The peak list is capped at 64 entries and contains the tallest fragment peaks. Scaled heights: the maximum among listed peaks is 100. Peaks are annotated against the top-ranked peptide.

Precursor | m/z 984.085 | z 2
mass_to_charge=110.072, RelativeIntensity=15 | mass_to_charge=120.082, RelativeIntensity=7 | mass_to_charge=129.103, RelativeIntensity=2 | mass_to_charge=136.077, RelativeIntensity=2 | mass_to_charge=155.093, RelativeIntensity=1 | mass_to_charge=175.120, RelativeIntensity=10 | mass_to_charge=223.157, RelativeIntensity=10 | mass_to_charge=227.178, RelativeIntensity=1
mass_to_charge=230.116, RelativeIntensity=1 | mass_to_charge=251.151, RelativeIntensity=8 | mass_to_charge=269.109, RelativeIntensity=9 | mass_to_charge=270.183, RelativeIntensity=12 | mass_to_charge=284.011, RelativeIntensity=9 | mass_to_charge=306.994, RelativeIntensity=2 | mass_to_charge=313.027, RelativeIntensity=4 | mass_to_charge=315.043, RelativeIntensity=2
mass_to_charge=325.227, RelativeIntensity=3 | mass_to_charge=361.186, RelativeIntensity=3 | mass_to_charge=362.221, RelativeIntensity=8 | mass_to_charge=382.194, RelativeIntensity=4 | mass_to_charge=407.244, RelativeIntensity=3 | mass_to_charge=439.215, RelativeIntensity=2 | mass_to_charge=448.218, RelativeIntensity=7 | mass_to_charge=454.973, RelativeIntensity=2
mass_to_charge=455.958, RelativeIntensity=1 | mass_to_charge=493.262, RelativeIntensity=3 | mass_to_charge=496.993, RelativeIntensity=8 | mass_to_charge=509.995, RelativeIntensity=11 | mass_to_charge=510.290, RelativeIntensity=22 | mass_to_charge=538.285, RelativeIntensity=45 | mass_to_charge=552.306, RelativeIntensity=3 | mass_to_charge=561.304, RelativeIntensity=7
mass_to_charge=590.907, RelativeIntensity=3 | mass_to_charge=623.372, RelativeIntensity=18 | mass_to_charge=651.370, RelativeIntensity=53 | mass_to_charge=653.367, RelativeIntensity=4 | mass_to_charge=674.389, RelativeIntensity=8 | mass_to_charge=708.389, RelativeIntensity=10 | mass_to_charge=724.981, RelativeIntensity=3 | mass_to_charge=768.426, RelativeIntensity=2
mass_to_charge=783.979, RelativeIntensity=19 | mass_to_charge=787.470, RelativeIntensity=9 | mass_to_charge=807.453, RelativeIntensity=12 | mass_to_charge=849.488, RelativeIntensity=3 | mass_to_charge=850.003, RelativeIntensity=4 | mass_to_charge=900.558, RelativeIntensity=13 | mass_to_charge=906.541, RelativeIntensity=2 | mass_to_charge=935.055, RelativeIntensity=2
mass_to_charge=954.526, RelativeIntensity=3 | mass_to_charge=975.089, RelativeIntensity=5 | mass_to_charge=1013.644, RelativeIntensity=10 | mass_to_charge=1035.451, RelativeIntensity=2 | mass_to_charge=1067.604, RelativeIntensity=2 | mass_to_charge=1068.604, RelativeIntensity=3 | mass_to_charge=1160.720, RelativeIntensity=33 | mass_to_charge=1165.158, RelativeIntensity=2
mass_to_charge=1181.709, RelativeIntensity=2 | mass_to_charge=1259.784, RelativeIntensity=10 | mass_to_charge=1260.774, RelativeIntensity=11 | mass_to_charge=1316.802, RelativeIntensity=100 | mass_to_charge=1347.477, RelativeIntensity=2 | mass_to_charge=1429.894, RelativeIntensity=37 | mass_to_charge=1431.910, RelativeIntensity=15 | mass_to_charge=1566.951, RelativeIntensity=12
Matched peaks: 110.07 is immonium H, 120.08 is immonium F, 129.10 is a2, 175.12 is y1, 223.16 is int. HI-CO, 227.18 is int. IL, 251.15 is int. HI, 269.11 is int. MH, 270.18 is b3, 361.19 is y3, 382.19 is int. LMH, 407.24 is int. HIGV, 439.22 is int. GLMH, 448.22 is y4, 510.29 is a5, 538.29 is b5, 561.30 is y5, 623.37 is a6, 651.37 is b6, 674.39 is y6, 708.39 is b7, 783.98 is y14 2+, 787.47 is y7, 807.45 is b8, 900.56 is y8, 954.53 is b9, 975.09 is prec-H2O 2+, 1013.64 is y9, 1067.60 is b10, 1068.60 is b10 isotope, 1160.72 is y10, 1259.78 is y11, 1316.80 is y12, 1429.89 is y13, 1566.95 is y14
Ranked matches:
1) VGLMHIGVFILLLLSGER	secure
PTMs: none
Formula: C92H155N23O22S
Share of listed intensity explained: 82%
Bonds covered: 14 of 17
From protein: Protein HID1 (HID1, Q8IV36)
Taxon: Homo sapiens
Order not fixed by the main ion series: V1-L3, G16-E17

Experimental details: The biological source of the sample is Homo sapiens. Proteolysis was carried out with trypsin. Fragmentation | HCD.